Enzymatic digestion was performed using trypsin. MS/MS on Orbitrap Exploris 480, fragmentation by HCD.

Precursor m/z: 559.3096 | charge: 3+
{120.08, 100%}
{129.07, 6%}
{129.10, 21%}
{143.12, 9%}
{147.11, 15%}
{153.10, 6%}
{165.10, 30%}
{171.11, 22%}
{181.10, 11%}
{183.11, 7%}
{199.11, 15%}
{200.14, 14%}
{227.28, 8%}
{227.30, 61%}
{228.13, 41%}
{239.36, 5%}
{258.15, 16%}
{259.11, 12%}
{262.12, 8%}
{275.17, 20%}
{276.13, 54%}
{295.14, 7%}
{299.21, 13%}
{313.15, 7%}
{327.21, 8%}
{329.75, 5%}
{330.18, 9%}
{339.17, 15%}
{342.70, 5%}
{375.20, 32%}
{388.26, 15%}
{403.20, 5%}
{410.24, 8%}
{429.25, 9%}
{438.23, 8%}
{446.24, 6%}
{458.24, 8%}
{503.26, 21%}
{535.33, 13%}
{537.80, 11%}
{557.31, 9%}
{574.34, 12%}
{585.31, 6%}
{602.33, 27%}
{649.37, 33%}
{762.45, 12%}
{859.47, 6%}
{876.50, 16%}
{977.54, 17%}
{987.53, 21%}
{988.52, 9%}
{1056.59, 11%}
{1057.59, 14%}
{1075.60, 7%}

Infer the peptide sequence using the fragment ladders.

The precursor at m/z 559.3096, charge 3+, has a neutral mass of 1674.907 Da.

The y series is read from the C-terminus and starts from water plus a proton (19.018):
y1 147.11: +128.09 = K
y2 275.17: +128.06 = Q
y3 388.26: +113.09 = L/I
y4 535.33: +147.07 = F
y5 649.37: +114.04 = N
y6 762.45: +113.08 = L/I
y7 876.50: +114.05 = N
y8 977.54: +101.04 = T
Taking the last y ion from MH+ leaves 698.37 = residues not identified by this step

b series, N-terminal residue first, counted from a proton (1.007):
b2 276.13: +275.12 = a gap that fits F + Q, or K + M(+15.99) (order open)
b3 375.20: +99.07 = V
b4 446.24: +71.04 = A
b5 503.26: +57.02 = G
b6 602.33: +99.07 = V

The complement of y 977.54 lies 97.05 from b 602.33: P

From these steps alone: [gap 275.12]VAGVPTNLNFLQK. L = Leu or Ile.

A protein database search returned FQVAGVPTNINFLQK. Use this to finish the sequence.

Gap 275.12 -> FQ (275.127)
Its calculated mass is 1674.909 Da, and the precursor gives 1674.907.

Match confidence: near certain, 99%
Explained peaks: immonium F = 120.08; int. AG = 129.07; y1-H2O = 129.10; int. VA-CO = 143.12; y1 = 147.11; int. VA = 171.11; int. PT-H2O = 181.10; int. PT = 199.11; int. QV-CO = 200.14; int. QV = 228.13; y2-NH3 = 258.15; b2-NH3 = 259.11; int. NF = 262.12; y2 = 275.17; b2 = 276.13; int. PTN-H2O = 295.14; int. PTN = 313.15; int. VAGV = 327.21; b3 = 375.20; y3 = 388.26; b4 = 446.24; b5 = 503.26; y4 = 535.33; y9^2 = 537.80; a6 = 574.34; b6-NH3 = 585.31; b6 = 602.33; y5 = 649.37; y6 = 762.45; y7-NH3 = 859.47; y7 = 876.50; y8 = 977.54; y9-H2O = 1056.59; y9-H2O+i = 1057.59